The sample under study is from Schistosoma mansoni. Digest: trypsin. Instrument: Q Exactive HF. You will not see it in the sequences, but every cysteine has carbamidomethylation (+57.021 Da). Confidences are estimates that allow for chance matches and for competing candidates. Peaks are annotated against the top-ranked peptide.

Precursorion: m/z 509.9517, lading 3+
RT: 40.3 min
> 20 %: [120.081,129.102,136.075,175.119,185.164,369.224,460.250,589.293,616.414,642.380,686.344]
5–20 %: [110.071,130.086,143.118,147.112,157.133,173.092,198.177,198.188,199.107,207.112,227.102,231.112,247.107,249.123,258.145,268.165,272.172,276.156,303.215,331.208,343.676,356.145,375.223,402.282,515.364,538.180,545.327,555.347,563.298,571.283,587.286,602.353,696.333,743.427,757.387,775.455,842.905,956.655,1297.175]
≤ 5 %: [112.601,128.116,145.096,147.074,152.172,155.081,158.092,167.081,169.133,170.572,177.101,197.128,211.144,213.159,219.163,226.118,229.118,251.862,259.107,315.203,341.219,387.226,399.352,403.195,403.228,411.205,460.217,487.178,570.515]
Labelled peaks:
175.119	y(1) +R
331.208	y(3) +VG
460.250	y(4) +E
589.293	y(5) +E
686.344	y(6) +P
343.676	y(6) 2+
213.159	b(2) +IV
555.347	b(5) +DKV
642.380	b(6) +S
158.092	y(1)-NH3
571.283	y(5)-H2O
185.164	a(2)
315.203	int KVS
356.145	int PEE
387.226	int VSSI
Suggested sequence: IVDKVSSIPEEVGR
Conf.: confident, 99%
PTMs: none; Elemental formula: C66H114N18O23; Calculated monoisotopic mass: 1526.8304 Da; Precursor error: +1.9 ppm; Matched intensity: 38%; Bonds covered: 8 of 13; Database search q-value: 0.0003; Organism: Schistosoma mansoni; Observed mass: 1526.833 Da